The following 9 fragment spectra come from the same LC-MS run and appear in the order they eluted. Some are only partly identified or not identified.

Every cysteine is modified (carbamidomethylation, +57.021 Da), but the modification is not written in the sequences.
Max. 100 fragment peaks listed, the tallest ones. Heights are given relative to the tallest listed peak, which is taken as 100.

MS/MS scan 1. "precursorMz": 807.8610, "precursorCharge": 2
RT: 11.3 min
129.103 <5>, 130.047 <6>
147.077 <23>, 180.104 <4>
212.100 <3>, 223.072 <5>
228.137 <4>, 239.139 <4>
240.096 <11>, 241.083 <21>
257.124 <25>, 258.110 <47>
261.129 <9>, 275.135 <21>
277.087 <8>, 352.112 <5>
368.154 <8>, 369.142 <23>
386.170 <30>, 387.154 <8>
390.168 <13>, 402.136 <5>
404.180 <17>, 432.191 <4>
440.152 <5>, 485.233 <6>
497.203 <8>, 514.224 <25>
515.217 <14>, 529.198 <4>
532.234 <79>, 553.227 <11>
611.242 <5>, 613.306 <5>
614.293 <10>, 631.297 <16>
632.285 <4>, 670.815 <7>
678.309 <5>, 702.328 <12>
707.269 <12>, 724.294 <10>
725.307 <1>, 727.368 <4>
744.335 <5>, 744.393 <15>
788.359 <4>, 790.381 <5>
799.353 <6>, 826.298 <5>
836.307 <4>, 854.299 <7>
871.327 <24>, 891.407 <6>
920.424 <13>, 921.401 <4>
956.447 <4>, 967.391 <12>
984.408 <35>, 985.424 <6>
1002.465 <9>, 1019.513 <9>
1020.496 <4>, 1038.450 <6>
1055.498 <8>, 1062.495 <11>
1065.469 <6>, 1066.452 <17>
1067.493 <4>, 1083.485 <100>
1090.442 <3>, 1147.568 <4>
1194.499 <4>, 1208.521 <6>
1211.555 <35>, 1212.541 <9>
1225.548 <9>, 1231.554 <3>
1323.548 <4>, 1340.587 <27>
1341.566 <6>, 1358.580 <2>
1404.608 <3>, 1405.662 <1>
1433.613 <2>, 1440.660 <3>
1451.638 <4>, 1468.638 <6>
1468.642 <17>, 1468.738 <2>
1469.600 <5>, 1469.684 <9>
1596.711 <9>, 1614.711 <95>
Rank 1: no confident match

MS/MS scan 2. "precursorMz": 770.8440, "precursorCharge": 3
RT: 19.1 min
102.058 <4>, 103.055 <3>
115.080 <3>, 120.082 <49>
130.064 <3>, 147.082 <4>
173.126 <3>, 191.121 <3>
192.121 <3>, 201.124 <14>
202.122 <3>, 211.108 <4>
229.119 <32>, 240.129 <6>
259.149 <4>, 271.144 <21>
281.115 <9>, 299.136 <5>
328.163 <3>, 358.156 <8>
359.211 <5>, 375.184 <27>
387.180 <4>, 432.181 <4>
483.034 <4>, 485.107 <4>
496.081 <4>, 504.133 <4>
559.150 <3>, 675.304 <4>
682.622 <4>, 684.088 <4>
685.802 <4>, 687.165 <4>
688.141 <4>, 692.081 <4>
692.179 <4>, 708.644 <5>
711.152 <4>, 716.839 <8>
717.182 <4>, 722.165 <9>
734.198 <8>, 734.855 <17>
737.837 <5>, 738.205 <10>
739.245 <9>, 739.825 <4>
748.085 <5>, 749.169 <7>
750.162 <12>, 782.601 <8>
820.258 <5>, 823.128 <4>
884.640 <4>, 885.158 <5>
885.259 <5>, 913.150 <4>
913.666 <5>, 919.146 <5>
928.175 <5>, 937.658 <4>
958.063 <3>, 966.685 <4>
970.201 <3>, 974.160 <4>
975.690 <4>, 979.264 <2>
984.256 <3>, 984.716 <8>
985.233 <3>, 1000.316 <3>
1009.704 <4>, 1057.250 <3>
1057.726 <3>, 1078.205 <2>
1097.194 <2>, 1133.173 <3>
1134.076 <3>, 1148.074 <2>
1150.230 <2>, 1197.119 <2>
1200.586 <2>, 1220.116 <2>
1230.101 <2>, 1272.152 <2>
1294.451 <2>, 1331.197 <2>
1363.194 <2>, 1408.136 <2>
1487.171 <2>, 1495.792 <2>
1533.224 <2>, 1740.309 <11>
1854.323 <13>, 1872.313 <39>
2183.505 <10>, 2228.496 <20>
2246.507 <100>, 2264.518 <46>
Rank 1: no reliable match

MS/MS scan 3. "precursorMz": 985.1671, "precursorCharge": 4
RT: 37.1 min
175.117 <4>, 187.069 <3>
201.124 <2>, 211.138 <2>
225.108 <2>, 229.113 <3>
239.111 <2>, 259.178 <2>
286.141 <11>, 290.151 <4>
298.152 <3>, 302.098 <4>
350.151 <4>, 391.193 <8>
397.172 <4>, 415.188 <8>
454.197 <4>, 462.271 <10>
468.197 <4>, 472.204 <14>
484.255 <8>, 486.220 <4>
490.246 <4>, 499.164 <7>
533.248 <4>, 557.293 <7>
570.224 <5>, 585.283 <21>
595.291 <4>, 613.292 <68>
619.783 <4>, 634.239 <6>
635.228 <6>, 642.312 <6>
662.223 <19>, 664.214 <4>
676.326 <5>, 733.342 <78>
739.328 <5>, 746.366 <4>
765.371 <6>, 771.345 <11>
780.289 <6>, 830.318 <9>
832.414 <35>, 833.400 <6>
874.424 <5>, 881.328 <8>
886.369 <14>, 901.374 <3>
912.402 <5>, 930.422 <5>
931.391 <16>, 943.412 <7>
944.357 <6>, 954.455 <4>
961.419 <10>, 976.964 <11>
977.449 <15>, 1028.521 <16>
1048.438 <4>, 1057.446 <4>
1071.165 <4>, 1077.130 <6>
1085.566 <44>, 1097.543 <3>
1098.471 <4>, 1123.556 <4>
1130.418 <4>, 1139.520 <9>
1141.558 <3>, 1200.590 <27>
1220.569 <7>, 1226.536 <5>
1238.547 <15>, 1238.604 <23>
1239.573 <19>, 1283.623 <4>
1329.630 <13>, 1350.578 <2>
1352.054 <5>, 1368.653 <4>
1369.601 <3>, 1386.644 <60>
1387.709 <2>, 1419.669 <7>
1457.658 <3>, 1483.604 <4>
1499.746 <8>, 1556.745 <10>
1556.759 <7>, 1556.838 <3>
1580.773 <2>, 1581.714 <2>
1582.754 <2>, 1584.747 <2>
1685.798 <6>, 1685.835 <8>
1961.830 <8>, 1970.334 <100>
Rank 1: [Acetyl]-M[Oxidation]DHGYPANQGPTPAHNDIHTQDDEPLFTS[Phospho]PPEDR (confidence 85%) or something else (confidence 15%)
Error: +1.8 ppm | Share of listed intensity explained: 18%
Interpreted peaks:
- y1, 175.117
- y2, 290.151
- b4, 499.164
- y5-H2O, 595.291
- y5, 613.292
- y10(2+), 619.783
- b5, 662.223
- y6, 780.289
- b7, 830.318
- y7, 881.328
- y8-H3PO4, 930.422
- b17(2+), 931.391
- b8, 944.357
- b20-NH3(2+), 1098.471
- y10, 1238.547
- b24(2+), 1350.578
Probable co-eluting peptide: DAVEGLGEDGPVVGGEVTDR (2+, m/z 985.97): b3 286.141, y3 391.193, b5 472.204, b7 642.312, y6 676.326, y8 832.414, y11 1085.566, b12 1139.520, y12 1200.590, y13 1329.630, y14 1386.644, y16 1556.759, y17 1685.798

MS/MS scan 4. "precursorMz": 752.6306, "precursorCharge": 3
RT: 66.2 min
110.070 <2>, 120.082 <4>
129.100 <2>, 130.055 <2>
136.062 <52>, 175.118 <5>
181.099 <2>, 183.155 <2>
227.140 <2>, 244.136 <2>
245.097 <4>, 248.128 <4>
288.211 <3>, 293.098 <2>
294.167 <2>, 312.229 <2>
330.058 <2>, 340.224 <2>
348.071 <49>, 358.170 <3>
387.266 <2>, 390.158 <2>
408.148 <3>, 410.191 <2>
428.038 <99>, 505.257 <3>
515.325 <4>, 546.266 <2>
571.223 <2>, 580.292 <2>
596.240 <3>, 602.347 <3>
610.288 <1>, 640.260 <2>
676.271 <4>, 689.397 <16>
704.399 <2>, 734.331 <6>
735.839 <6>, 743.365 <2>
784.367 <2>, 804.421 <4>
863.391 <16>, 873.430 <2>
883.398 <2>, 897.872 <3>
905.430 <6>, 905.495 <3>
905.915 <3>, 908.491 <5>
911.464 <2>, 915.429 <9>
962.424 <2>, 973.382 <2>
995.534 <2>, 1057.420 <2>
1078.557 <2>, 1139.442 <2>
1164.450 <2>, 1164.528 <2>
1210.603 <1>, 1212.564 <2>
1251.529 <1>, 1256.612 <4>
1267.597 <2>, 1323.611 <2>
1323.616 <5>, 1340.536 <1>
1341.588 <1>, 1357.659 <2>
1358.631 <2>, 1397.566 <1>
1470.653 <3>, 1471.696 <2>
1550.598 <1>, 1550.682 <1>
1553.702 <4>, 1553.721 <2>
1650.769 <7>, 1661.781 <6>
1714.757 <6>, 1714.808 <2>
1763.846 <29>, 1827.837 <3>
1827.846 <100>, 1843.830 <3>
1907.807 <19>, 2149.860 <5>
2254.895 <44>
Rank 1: unidentified

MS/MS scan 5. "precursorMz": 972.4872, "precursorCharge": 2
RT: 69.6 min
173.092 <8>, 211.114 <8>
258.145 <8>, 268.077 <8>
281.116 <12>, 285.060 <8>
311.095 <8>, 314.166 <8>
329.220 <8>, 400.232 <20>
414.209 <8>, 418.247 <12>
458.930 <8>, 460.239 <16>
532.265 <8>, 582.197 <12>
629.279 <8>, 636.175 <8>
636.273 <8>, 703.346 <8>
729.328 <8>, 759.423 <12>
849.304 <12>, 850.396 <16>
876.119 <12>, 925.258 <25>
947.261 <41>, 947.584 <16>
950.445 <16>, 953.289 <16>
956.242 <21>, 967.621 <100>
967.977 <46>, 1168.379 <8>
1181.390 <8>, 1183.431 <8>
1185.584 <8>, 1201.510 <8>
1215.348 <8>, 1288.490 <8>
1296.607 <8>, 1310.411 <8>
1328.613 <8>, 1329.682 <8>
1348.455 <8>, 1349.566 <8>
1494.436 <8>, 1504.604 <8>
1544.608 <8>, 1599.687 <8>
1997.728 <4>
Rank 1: no peptide assigned

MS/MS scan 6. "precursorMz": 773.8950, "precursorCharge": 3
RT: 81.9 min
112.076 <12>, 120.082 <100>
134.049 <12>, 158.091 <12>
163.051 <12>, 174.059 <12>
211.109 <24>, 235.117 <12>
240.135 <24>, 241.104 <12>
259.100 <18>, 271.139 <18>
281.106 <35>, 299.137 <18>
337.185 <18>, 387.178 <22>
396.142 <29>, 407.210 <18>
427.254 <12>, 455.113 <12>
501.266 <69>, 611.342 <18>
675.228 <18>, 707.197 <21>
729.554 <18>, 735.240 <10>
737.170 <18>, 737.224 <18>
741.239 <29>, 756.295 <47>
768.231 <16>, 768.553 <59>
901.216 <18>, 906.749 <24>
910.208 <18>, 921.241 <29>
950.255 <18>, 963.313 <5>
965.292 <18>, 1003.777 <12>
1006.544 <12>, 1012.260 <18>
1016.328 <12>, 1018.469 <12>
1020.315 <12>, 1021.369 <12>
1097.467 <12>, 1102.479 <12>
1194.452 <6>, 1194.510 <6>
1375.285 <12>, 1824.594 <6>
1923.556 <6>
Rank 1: no peptide assigned

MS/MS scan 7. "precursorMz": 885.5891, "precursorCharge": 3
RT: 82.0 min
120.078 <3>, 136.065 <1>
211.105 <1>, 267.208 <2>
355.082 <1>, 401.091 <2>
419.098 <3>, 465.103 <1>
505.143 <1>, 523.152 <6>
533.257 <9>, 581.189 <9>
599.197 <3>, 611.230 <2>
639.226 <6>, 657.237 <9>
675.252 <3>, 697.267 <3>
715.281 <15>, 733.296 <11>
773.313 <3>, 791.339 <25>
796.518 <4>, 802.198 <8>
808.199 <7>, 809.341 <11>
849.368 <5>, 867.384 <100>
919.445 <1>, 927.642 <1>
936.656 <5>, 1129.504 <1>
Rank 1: unassigned

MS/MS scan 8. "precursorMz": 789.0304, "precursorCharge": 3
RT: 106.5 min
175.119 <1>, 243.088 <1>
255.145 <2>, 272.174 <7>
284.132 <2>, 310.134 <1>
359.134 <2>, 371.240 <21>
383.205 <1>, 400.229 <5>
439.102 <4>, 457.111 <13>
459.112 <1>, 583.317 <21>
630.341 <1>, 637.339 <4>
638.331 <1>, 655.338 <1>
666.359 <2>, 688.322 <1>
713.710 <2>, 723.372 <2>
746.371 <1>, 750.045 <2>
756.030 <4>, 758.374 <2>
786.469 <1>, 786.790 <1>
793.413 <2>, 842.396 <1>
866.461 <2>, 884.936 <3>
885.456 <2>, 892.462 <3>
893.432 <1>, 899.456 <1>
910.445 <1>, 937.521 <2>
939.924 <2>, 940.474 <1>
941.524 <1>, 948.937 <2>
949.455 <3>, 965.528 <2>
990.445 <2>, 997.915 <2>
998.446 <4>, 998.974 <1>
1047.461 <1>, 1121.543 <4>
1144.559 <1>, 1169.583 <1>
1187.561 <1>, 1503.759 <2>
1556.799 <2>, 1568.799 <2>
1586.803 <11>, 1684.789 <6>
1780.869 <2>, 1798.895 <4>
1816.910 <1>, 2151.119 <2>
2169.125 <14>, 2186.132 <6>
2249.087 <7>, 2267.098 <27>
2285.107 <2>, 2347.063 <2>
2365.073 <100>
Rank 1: no reliable match

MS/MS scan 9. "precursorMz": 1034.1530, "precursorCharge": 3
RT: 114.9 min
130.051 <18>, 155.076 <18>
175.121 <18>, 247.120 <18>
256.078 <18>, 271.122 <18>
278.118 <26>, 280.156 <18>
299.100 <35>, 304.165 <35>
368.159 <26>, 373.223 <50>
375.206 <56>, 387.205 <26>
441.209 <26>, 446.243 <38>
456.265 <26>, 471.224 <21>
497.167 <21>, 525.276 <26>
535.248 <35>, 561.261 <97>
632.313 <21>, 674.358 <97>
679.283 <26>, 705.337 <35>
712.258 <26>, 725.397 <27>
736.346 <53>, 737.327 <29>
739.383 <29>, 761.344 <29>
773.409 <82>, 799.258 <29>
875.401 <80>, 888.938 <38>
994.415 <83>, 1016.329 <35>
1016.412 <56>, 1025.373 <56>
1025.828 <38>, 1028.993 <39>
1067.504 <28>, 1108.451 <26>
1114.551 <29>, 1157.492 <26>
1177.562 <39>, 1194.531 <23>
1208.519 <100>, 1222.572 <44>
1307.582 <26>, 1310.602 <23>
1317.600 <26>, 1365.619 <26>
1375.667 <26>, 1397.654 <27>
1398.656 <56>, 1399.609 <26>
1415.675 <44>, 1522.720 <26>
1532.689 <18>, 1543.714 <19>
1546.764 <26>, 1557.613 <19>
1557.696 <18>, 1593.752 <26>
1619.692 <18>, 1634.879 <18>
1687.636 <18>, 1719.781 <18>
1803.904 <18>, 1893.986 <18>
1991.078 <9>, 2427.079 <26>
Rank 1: no peptide assigned

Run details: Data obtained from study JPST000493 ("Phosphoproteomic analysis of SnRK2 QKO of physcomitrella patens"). Sample details: organism: Physcomitrella patens. Proteolytic enzyme: trypsin. Instrument used: TripleTOF 5600.